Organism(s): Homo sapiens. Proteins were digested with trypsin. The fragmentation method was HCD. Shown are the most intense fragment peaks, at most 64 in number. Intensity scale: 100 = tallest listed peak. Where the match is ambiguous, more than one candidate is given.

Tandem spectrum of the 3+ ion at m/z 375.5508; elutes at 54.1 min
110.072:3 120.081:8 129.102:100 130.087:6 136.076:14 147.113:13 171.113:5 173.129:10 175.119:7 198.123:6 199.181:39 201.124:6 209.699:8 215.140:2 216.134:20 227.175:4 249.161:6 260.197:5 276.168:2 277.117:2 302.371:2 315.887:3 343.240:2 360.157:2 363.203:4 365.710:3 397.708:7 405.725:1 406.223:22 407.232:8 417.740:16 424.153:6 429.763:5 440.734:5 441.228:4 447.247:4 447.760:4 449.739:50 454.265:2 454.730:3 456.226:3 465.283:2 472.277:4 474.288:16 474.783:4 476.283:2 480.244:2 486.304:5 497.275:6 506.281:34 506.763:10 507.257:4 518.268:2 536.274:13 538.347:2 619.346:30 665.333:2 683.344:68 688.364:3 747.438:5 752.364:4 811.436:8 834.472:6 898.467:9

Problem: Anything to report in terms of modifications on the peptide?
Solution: Yes, it carries oxidation on M7.

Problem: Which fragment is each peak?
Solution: 120.081 Imm-F, 129.102 y1-H2O, 130.087 y1-NH3, 147.113 y1, 173.129 int. LS-CO, 198.123 int. SK-H2O, 199.181 a2, 201.124 int. LS, 216.134 int. SK, 227.175 b2, 260.197 y2, 277.117 int. FE, 363.203 int. SKF, 397.708 y6-NH3(2+), 406.223 y6(2+), 407.232 y3, 417.740 y7-CH4SO(2+), 424.153 int. FEM[+15.9949], 440.734 y7-H2O(2+), 441.228 y7-NH3(2+), 449.739 y7(2+), 472.277 y4-CH4SO, 476.283 int. LSKF, 497.275 y8-H2O(2+), 506.281 y8(2+), 518.268 y4-H2O, 536.274 y4, 619.346 y5-CH4SO, 665.333 y5-H2O, 683.344 y5, 747.438 y6-CH4SO, 811.436 y6, 834.472 y7-CH4SO, 898.467 y7

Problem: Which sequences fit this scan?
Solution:
1. LLSKFEM[+15.9949]IK [secure, 99%]

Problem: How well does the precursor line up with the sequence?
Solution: Theoretical m/z 375.5510; mass error -0.5 ppm.